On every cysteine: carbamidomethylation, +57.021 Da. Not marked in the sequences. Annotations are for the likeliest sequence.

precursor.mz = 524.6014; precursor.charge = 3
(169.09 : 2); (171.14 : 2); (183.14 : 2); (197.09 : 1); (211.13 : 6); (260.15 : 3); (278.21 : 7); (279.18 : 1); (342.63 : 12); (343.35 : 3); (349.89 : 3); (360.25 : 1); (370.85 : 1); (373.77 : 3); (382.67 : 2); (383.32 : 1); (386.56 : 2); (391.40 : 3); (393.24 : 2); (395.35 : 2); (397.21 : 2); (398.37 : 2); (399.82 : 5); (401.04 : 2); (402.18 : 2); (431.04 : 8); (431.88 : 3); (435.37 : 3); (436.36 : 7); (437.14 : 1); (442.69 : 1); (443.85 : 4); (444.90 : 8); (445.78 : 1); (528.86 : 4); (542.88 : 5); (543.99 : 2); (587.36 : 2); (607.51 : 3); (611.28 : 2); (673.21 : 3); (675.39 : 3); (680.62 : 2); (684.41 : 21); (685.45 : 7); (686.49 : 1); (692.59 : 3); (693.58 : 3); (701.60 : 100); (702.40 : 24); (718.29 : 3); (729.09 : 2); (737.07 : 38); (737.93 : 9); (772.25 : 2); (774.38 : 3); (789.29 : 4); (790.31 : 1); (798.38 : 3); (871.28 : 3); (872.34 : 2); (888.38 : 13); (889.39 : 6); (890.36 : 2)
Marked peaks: y(2) +MK 278.21, y(6) 684.41, y(6)²⁺ 342.63, y(7) +N 798.38, y(7)²⁺ 399.82, y(10)²⁺ +HFM 607.51, y(12)²⁺ +GM 701.60, y(13)²⁺ +A 737.07, b(7) 774.38, b(8) +N 888.38, b(8)²⁺ 444.90, b(10)²⁺ +PV 542.88, y(2)-H2O 260.15, y(6) iso1 685.45, b(8) iso1 889.39
Candidate: VAGMHFMNPVPLMK, probability 0.99
Chemical formula: C71H114N18O16S3; Share of listed intensity explained: 61%; Bond coverage: 7 of 13; Measured neutral mass: 1570.782 Da

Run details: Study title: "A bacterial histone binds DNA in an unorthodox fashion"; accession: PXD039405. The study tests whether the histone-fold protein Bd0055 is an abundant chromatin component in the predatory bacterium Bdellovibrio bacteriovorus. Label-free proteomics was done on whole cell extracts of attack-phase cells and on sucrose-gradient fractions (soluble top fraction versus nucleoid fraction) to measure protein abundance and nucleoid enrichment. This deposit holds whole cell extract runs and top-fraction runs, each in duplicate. Recorded for this sample: organism: Bdellovibrio bacteriovorus; material: cells; extract: sucrose gradient top fraction (soluble cytosolic proteins); method: LTQ Orbitrap Velos, CID, 120 min stepped gradient. Cleavage enzyme: trypsin. Fragmentation used: CID. Fragment m/z values are accurate only to about 0.5.